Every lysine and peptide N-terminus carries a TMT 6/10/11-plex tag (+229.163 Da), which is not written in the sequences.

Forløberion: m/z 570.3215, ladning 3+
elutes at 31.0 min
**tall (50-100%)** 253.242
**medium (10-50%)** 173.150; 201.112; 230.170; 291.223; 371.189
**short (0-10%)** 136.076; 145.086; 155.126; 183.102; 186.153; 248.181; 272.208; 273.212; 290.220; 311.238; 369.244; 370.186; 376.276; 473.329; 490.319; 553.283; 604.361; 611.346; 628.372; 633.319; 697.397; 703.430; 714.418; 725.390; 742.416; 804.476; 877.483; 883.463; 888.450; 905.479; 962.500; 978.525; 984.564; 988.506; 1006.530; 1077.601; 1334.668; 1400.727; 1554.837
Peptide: RQNNYTVNNK (fairly high, 90%)
Elemental formula: C67[13C]8H123N21[15N]2O22
Monoisotopic mass: 1707.9422 Da
Mass error: +0.3 ppm
Bond coverage: 7 of 9
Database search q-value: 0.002
From protein: Epithelial sodium channel subunit alpha (SCNN1A, P37088)
Protein positions: 508-517
Taxon: Homo sapiens
Order not shown by the fragments: R1-N3
What each peak is: 136.076 [imm. Y]; 230.170 [cleaved tag]; 376.276 [y1]; 490.319 [y2]; 604.361 [y3]; 611.346 [b3-NH3]; 628.372 [b3]; 703.430 [y4]; 714.418 [a4]; 725.390 [b4-NH3]; 742.416 [b4]; 804.476 [y5]; 877.483 [a5]; 888.450 [b5-NH3]; 905.479 [b5]; 978.525 [a6]; 1006.530 [b6]

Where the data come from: The sample analysed here came from Homo sapiens. Experimental condition: material: colon tissue (tumor and matched normal adjacent tissue); clinical group: colorectal cancer patient; extract: MHC class I immunoprecipitation (W6/32); tmt channels: normal adjacent tissue (126) and tumor (127N). The peptides come from proteins digested with trypsin. Spectra from Orbitrap Exploris 480.